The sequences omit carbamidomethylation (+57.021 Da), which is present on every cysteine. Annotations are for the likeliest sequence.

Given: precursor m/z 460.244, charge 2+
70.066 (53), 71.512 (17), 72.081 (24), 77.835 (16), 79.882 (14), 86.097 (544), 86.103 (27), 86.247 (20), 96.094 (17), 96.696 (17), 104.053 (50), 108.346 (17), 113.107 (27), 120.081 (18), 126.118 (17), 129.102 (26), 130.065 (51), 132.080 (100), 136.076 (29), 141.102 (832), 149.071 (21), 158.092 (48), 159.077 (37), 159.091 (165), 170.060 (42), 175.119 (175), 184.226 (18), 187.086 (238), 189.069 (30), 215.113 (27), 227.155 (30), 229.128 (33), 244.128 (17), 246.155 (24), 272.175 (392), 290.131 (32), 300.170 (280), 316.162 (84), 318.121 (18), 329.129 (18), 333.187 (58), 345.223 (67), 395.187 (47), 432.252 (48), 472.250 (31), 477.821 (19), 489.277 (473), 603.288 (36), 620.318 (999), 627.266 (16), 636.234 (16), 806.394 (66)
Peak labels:
175.119,y(1) +R
345.223,y(3) +AV
620.318,y(5) +M(ox)Q
806.394,y(6) +W
300.170,b(2) +IW
158.092,y(1)-17
603.288,y(5)-17
395.187,y(6)-17^2
272.175,a(2)
72.081,Imm-V
86.097,Imm-L/I
104.053,Imm-M
159.091,Imm-W
Top hit: IWM(ox)QAVR
Posterior probability: 90%
PTMs: oxidation on M3
Elemental formula: C41H66N12O10S
Theoretical neutral mass: 918.4746 Da
Bond coverage: 4 of 6
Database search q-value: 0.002
Neutral mass: 918.473 Da
Order not fixed by the main ion series: M3-Q4, A5-V6

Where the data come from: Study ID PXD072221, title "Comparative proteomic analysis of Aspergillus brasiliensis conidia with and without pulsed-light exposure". Taxon: Aspergillus brasiliensis CBS 101740. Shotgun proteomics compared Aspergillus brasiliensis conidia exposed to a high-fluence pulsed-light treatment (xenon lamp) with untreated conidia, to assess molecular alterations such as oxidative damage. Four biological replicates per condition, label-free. Conditions of this sample: strain: CBS 101740; material: conidia; treatment: pulsed light; dose: 1.24 J/cm2. Digestion of the proteins employed trypsin. MS instrument: Q Exactive HF.